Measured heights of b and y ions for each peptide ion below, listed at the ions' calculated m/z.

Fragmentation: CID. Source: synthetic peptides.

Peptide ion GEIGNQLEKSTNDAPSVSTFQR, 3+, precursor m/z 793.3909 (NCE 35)
300.155|0.010 (b3)
450.246|0.050 (y3)
461.243|0.490 (y8++)
471.220|0.010 (b5)
496.762|0.050 (y9++)
528.770|0.010 (b10++)
551.294|0.080 (y4)
554.275|0.020 (y10++)
599.278|0.030 (b6)
611.297|0.020 (y11++)
636.315|0.060 (b12++)
638.326|0.300 (y5)
661.820|0.030 (y12++)
693.828|0.150 (b13++)
705.336|0.040 (y13++)
712.362|0.080 (b7)
729.347|0.610 (b14++)
737.394|0.110 (y6)
769.384|0.070 (y14++)
777.873|0.060 (b15++)
821.389|0.050 (b16++)
824.426|0.120 (y7)
833.905|0.020 (y15++)
841.405|0.040 (b8)
870.924|0.150 (b17++)
890.447|0.040 (y16++)
914.440|0.020 (b18++)
921.479|1.000 (y8)
954.477|0.030 (y17++)
964.963|0.020 (b19++)
969.500|0.030 (b9)
992.516|0.090 (y9)
1011.498|0.050 (y18++)
1038.498|0.010 (b20++)
1040.009|0.110 (y19++)
1056.532|0.030 (b10)
1096.551|0.040 (y20++)
1102.527|0.020 (b21++)
1107.543|0.080 (y10)
1157.580|0.040 (b11)
1221.586|0.040 (y11)
1271.623|0.020 (b12)
1386.650|0.040 (b13)
1457.687|0.180 (b14)

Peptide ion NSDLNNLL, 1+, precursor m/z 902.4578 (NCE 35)
430.193|0.034 (b4)
473.272|0.056 (y4)
544.236|0.090 (b5)
586.356|0.034 (y5)
658.279|0.135 (b6)
701.383|0.056 (y6)
771.363|1.000 (b7)
788.415|0.022 (y7)

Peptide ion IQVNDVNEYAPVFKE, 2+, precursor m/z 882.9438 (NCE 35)
276.155|0.090 (y2)
341.218|0.040 (b3)
423.224|0.140 (y3)
455.261|0.020 (b4)
522.292|0.020 (y4)
570.288|0.040 (b5)
619.345|1.000 (y5)
669.357|0.070 (b6)
690.382|0.310 (y6)
762.372|0.090 (y13++)
783.400|0.050 (b7)
809.417|0.020 (b14++)
826.402|0.040 (y14++)
853.445|0.160 (y7)
912.442|0.050 (b8)
982.488|0.100 (y8)
1075.505|0.130 (b9)
1096.531|0.320 (y9)
1146.543|0.440 (b10)
1195.599|0.130 (y10)
1310.626|0.100 (y11)
1342.664|0.140 (b12)
1424.669|0.200 (y12)
1489.732|0.130 (b13)
1523.738|0.310 (y13)

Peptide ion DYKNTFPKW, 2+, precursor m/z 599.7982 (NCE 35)
205.097|0.100 (y1)
261.121|0.030 (b4++)
279.098|0.030 (b2)
333.192|0.120 (y2)
407.193|0.040 (b3)
430.245|0.590 (y3)
433.706|0.010 (b7++)
460.753|0.270 (y7++)
497.753|0.030 (b8++)
521.235|0.080 (b4)
542.285|1.000 (y8++)
577.313|0.230 (y4)
622.283|0.080 (b5)
678.361|0.110 (y5)
769.352|0.510 (b6)
792.404|0.420 (y6)
866.404|0.090 (b7)
920.499|0.120 (y7)
994.499|0.190 (b8)

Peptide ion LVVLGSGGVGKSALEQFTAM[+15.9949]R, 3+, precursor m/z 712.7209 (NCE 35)
213.160|0.080 (b2)
312.228|0.170 (b3)
322.154|0.060 (y2)
385.187|0.030 (y6++)
393.191|0.230 (y3)
425.312|0.110 (b4)
449.708|0.030 (y7++)
482.334|0.060 (b5)
484.300|0.040 (b11++)
494.239|0.490 (y4)
506.250|0.130 (y8++)
527.816|0.060 (b12++)
541.769|0.020 (y9++)
563.335|0.170 (b13++)
569.366|0.050 (b6)
585.285|0.010 (y10++)
619.877|0.230 (b14++)
626.387|0.070 (b7)
641.308|0.470 (y5)
649.332|0.070 (y11++)
677.843|0.210 (y12++)
683.409|0.040 (b8)
684.398|0.510 (b15++)
727.377|0.040 (y13++)
748.428|0.440 (b16++)
755.888|0.080 (y14++)
769.366|0.390 (y6)
782.477|0.110 (b9)
784.398|0.130 (y15++)
821.962|0.540 (b17++)
827.914|0.220 (y16++)
839.499|0.040 (b10)
856.425|1.000 (y17++)
872.486|0.360 (b18++)
898.409|0.270 (y7)
908.004|0.070 (b19++)
912.967|0.480 (y18++)
962.501|0.690 (y19++)
967.594|0.040 (b11)
981.522|0.160 (b20++)
1011.493|0.170 (y8)
1054.625|0.020 (b12)
1125.663|0.180 (b13)
1238.747|0.100 (b14)
1367.789|0.040 (b15)

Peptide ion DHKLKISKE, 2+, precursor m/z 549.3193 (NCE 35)
253.093|0.130 (b2)
276.155|0.040 (y2)
311.687|0.030 (b5++)
363.187|0.060 (y3)
381.188|0.030 (b3)
411.745|0.020 (b7++)
423.276|0.020 (y7++)
476.271|0.440 (y4)
491.806|1.000 (y8++)
494.272|0.080 (b4)
604.366|0.070 (y5)
622.367|0.040 (b5)
717.451|0.140 (y6)
735.451|0.030 (b6)
822.483|0.070 (b7)
845.545|0.140 (y7)
950.578|0.070 (b8)

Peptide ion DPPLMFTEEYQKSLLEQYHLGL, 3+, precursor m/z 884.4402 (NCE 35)
301.668|0.010 (y5++)
302.207|0.010 (y3)
310.140|0.020 (b3)
423.224|0.050 (b4)
439.266|0.050 (y4)
486.761|0.020 (y8++)
543.303|0.010 (y9++)
554.264|0.080 (b5)
602.330|0.080 (y5)
650.867|0.030 (y11++)
701.333|0.070 (b6)
714.896|0.020 (y12++)
730.388|0.090 (y6)
740.345|0.020 (b12++)
783.861|0.080 (b13++)
796.428|0.050 (y13++)
802.380|0.040 (b7)
840.403|0.210 (b14++)
859.431|0.190 (y7)
860.949|0.080 (y14++)
896.945|0.130 (b15++)
925.470|0.060 (y15++)
931.423|0.030 (b8)
961.466|0.090 (b16++)
972.515|0.290 (y8)
975.994|0.190 (y16++)
1025.495|0.120 (b17++)
1049.528|0.410 (y17++)
1060.466|0.040 (b9)
1085.599|0.040 (y9)
1107.027|0.070 (b18++)
1115.048|0.360 (y18++)
1171.590|0.130 (y19++)
1172.631|0.060 (y10)
1175.557|0.150 (b19++)
1220.117|1.000 (y20++)
1223.529|0.030 (b10)
1232.099|0.040 (b20++)
1260.609|0.050 (b21++)
1351.588|0.050 (b11)

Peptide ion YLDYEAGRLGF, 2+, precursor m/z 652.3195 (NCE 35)
223.108|0.130 (y2)
277.155|0.400 (b2)
336.192|0.150 (y3)
375.201|0.010 (y7++)
392.182|0.400 (b3)
456.732|0.020 (y8++)
484.727|0.150 (b8++)
492.293|0.160 (y4)
514.246|0.020 (y9++)
541.269|0.130 (b9++)
549.314|0.840 (y5)
555.245|0.380 (b4)
569.780|0.920 (b10++)
570.788|0.310 (y10++)
620.352|1.000 (y6)
684.288|0.270 (b5)
749.394|0.630 (y7)
755.325|0.310 (b6)
812.346|0.070 (b7)
912.457|0.420 (y8)
968.447|0.430 (b8)
1027.484|0.990 (y9)
1081.531|0.280 (b9)
1138.553|0.190 (b10)
1140.568|0.040 (y10)

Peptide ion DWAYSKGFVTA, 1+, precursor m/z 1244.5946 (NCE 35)
373.151|0.318 (b3)
536.214|0.273 (b4)
622.356|0.545 (y6)
623.246|1.000 (b5)
709.388|0.545 (y7)
751.341|0.182 (b6)
808.362|0.318 (b7)
872.451|0.318 (y8)
943.488|0.227 (y9)
955.431|0.636 (b8)
1054.499|0.727 (b9)
1129.568|0.227 (y10)
1155.547|0.136 (b10)

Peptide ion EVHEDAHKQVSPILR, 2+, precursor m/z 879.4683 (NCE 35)
366.177|0.115 (b3)
495.220|0.077 (b4)
498.340|0.308 (y4)
585.372|0.615 (y5)
610.247|0.231 (b5)
681.284|0.231 (b6)
684.440|0.385 (y6)
696.883|0.115 (y12++)
765.413|1.000 (y13++)
812.499|0.923 (y7)
814.947|0.308 (y14++)
818.343|0.308 (b7)
940.594|0.615 (y8)
946.438|0.346 (b8)
1074.496|0.038 (b9)
1077.653|0.539 (y9)
1148.690|0.692 (y10)
1173.565|0.269 (b10)
1260.597|0.115 (b11)
1263.717|0.385 (y11)
1392.759|0.154 (y12)
1583.818|0.115 (b14)

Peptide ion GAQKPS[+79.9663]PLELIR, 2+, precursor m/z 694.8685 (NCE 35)
257.124|0.170 (b3)
288.203|0.070 (y2)
385.219|0.090 (b4)
401.287|0.280 (y3)
454.236|0.030 (y7++)
482.272|0.040 (b5)
502.762|0.020 (y8++)
530.330|0.140 (y4)
551.271|0.350 (b10++)
566.810|0.260 (y9++)
607.813|0.020 (b11++)
630.839|0.040 (y10++)
643.414|0.020 (y5)
649.271|0.070 (b6)
666.358|0.230 (y11++)
740.466|0.530 (y6)
859.407|0.030 (b8)
907.465|0.390 (y7)
988.450|0.120 (b9)
1004.518|1.000 (y8)
1101.534|0.030 (b10)
1132.613|0.050 (y9)
1214.618|0.120 (b11)